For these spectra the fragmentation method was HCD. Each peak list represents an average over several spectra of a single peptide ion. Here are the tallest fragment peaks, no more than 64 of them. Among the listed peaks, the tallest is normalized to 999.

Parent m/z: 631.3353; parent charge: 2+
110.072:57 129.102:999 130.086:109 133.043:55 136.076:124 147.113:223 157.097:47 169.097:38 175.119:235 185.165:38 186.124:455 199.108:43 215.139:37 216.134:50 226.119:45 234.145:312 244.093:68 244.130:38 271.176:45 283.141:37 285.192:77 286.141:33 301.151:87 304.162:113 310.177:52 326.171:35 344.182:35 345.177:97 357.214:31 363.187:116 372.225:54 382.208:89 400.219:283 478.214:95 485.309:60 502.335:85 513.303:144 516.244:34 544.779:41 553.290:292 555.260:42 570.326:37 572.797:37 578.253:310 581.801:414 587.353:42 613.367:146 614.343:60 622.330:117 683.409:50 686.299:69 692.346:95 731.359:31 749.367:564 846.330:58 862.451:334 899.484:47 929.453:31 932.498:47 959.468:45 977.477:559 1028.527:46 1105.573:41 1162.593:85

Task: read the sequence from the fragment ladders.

The neutral mass is 1260.656 Da for the 2+ precursor at m/z 631.3353.

y ions read from the C-terminal end; the starting point is water plus a proton (19.018):
y1 147.113: +128.095 = K
y2 234.145: +87.032 = S
y3 363.187: +129.042 = E
y4 478.214: +115.027 = D
y6 692.346: +214.132 = a gap that could be L/I + T
y7 749.367: +57.021 = G
y8 862.451: +113.084 = L/I
y9 977.477: +115.026 = D
y10 1105.573: +128.096 = K
y11 1162.593: +57.020 = G
What is left from the last y ion to MH+: 99.07 = V

The b-ion series, read from the N-terminus, with a start of 1.007 (one proton):
b(n) 157.097: +156.090 = a gap that could be R, or G + V
b(n) 285.192: +128.095 = K
b(n) 400.219: +115.027 = D
b(n) 513.303: +113.084 = L/I
b(n) 570.326: +57.023 = G
b(n) 683.409: +113.083 = L/I
b(n) 899.484: +216.075 = a gap that could be C + L/I, or D + T, or E + S
b(n) 1028.527: +129.043 = E
From the final b ion to the full peptide (MH+, water subtracted): 215.13 = a gap that could be K + S

The complement of y 478.214 lies 101.05 from b 683.409: T

The peptide assignment is VGKDLGLTDESK, for which the calculated mass is 1260.656 Da. The mass differences alone cannot distinguish L from I.

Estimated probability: 99%
Peak identities:
129.102	a2
130.086	y1-NH3
147.113	y1
157.097	b2
186.124	int GK
215.139	int LT
216.134	y2-H2O
234.145	y2
244.130	int KD
285.192	b3
286.141	int DLG
301.151	int GKD
345.177	y3-H2O
357.214	int KDL
363.187	y3
372.225	a4
382.208	b4-H2O
400.219	b4
478.214	y4
485.309	a5
513.303	b5
544.779	y10-NH3++
553.290	y10++
570.326	b6
572.797	y11-H2O++
581.801	y11++
622.330	prec-H2O++
683.409	b7
692.346	y6
731.359	y7-H2O
749.367	y7
862.451	y8
899.484	b9
959.468	y9-H2O
977.477	y9
1028.527	b10
1105.573	y10
1162.593	y11